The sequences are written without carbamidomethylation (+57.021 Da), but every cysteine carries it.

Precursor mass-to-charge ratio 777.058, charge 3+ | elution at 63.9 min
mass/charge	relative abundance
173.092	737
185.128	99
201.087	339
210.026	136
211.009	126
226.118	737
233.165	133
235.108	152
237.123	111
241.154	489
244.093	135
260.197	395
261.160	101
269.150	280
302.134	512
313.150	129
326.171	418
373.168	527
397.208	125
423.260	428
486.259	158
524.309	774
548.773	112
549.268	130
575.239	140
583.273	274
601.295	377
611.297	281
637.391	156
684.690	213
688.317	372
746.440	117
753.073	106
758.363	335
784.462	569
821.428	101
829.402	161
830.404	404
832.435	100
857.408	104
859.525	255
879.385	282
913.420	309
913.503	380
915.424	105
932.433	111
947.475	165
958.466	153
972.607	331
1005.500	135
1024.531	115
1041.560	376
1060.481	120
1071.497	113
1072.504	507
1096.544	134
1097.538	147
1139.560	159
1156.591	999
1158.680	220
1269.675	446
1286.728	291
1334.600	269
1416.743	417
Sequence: TAEAIDSPQFLDQEFITYIK
Chance of being right: 99%
Could also be: none found
Chemical formula: C107H161N23O35; Calculated mass: 2328.1525 Da; Protein match: Slr0209 protein (slr0209, Q55782)
Peak annotations: 173.092: b2, 185.128: internal AI, 201.087: internal AE, 226.118: internal PQ, 233.165: internal FL-CO, 244.093: internal DQ, 260.197: y2, 261.160: internal FL, 302.134: b3, 313.150: internal SPQ, 373.168: b4, 423.260: y3, 486.259: b5, 524.309: y4, 583.273: b6-H2O, 601.295: internal PQFLD, 637.391: y5, 688.317: b7, 784.462: y6, 821.428: y13(2+), 913.420: b9, 913.503: y7, 1024.531: y8-NH3, 1041.560: y8, 1060.481: b10, 1139.560: y9-NH3, 1156.591: y9, 1269.675: y10, 1416.743: y11

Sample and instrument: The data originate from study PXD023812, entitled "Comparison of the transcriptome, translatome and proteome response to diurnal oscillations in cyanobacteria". The biological source of the sample is Synechocystis sp. PCC 6803 substr. GT-I. Proteolysis was carried out with trypsin. How were the spectra acquired? On Q Exactive HF, using HCD.